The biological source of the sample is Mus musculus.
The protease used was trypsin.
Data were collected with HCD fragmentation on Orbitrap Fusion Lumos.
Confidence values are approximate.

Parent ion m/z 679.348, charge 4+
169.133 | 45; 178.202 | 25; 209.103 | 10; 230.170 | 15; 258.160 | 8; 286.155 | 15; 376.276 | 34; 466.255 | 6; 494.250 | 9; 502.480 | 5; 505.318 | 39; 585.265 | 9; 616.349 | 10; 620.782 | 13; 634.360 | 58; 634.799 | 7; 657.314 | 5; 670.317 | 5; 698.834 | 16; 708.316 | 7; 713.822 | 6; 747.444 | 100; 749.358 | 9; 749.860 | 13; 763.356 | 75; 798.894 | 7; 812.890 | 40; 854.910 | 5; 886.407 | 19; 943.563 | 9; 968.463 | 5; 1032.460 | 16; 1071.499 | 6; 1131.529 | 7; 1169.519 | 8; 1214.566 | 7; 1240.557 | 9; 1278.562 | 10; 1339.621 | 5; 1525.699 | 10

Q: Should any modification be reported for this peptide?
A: Yes. Reportable: oxidation on M14 and a TMT 6/10/11-plex tag on K20.

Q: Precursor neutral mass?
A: Evaluating 4 × (m/z − 1.00728) gives 2713.363 Da.

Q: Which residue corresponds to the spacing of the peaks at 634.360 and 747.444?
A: The gap equals 113.084 and corresponds to leucine or isoleucine (L/I), which has a residue mass of 113.084.

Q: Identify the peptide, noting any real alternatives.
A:
1. VWAHYEERPVEEVM[Oxidation]PVLEEK[TMT6plex] (firm)

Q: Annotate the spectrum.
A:
209.103 → internal AH
230.170 → cleaved tag
258.160 → a2
286.155 → b2
376.276 → y1
466.255 → a4
494.250 → b4
505.318 → y2
616.349 → y3-H2O
634.360 → y3
657.314 → b5
698.834 → b11++
747.444 → y4
763.356 → b12++
812.890 → b13++
886.407 → b14++
943.563 → y6
1071.499 → b8
1525.699 → b12

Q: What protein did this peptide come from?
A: Staphylococcal nuclease domain-containing protein 1 (Snd1, Q78PY7), residues 657 to 676.